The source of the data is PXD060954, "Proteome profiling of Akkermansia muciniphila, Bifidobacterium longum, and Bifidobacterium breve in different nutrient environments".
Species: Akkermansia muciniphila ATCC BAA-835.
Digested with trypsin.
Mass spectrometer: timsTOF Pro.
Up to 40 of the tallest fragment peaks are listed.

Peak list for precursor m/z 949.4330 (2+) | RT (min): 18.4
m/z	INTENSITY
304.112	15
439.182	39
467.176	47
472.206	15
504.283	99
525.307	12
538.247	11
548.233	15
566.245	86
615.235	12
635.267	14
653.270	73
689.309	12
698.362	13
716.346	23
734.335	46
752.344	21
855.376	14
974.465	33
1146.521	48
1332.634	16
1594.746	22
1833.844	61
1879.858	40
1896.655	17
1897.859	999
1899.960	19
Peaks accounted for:
504.283  y4
698.362  y6
974.465  y8
1146.521  y10
716.346  y13 2+
1594.746  y14
304.112  b3
467.176  b4
566.245  b5
653.270  b6
752.344  b7
548.233  b5-H2O
635.267  b6-H2O
734.335  b7-H2O
439.182  a4
538.247  a5
1897.859  prec
Proposed peptide: TSDYVSVGDFEGHPM[+15.9949]LK
Match confidence: 95%
Other possibilities: TSDYVSVGDFEGHP[+15.9949]MLK [5%]
Chemical formula: C83H124N20O29S
Precursor mass error: -2.6 ppm
Matched intensity: 88%
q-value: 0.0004
Protein match: Fumarate hydratase class I (Amuc_2144, B2UPS4)
Neutral mass: 1896.851 Da
Stretches of unproven order: T1-D3, G8-D9, F10-E11, G12-H13, P14-K17